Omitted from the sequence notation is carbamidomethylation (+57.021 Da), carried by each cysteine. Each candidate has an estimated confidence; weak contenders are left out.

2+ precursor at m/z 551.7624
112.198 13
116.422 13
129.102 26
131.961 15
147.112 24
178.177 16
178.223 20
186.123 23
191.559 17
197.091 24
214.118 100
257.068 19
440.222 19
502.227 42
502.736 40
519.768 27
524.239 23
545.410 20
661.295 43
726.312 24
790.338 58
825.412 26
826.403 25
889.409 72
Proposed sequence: VNVEHM[+15.9949]TEK
Conf.: very strong, 99%
Other contenders: none
Formula: C45H75N13O17S; Monoisotopic mass: 1101.5125 Da; Mass error: -2.0 ppm; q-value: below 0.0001; Protein match: ATP-dependent 6-phosphofructokinase, liver type (PFKL, P17858); Residues: 606-614; Organism: Homo sapiens; Residues the ladder does not order: T7-E8
Matched peaks: y1 at 147.112, y4 at 524.239, y5 at 661.295, y6 at 790.338, y7 at 889.409, y8++ at 502.227, b2 at 214.118, b6 at 726.312, y1-H2O at 129.102, y7-CH4SO at 825.412, b2-NH3 at 197.091, a2 at 186.123

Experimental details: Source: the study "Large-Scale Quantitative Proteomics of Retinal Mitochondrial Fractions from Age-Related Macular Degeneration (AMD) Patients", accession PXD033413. Sample source (organism): Homo sapiens. Sample conditions: material: retinal pigment epithelium, organelle-enriched fraction; clinical group: early AMD (Minnesota Grading System stage 2). Proteolysis was carried out with trypsin. MS/MS acquired on Orbitrap Fusion Lumos.